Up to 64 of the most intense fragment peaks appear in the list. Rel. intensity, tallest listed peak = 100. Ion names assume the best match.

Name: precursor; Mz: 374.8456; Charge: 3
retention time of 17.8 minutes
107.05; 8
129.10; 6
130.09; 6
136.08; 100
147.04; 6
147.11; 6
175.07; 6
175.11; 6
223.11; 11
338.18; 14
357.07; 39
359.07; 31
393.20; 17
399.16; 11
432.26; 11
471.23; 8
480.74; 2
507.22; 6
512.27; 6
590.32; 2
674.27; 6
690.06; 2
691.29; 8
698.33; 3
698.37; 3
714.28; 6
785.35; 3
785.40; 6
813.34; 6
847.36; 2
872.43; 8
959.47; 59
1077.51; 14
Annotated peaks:
m/z 147.11: y1 +K
m/z 432.26: y3 +WV
m/z 698.37: y5 +HE
m/z 785.40: y6 +S
m/z 393.20: y6^2+
m/z 872.43: y7 +S
m/z 959.47: y8 +S
m/z 130.09: y1-NH3
m/z 471.23: y8-H2O^2+
m/z 223.11: a2
m/z 399.16: int. SSSH
m/z 136.08: imm. Y
Proposed sequence: YSSSHEWVK
Reliability: almost certain, 99%
Molecular formula: C51H71N13O16
Precursor error: +0.7 ppm
Matched intensity: 58%
Backbone bonds with an ion: 6 of 8
Precursor neutral mass: 1121.515 Da
Residues whose order the peaks leave open: H5-E6, W7-V8

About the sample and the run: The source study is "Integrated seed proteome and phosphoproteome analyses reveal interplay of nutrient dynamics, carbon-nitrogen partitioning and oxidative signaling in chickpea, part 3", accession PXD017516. The analysed material came from Cicer arietinum. The proteins had been digested by trypsin. Instrument of acquisition: TripleTOF 6600.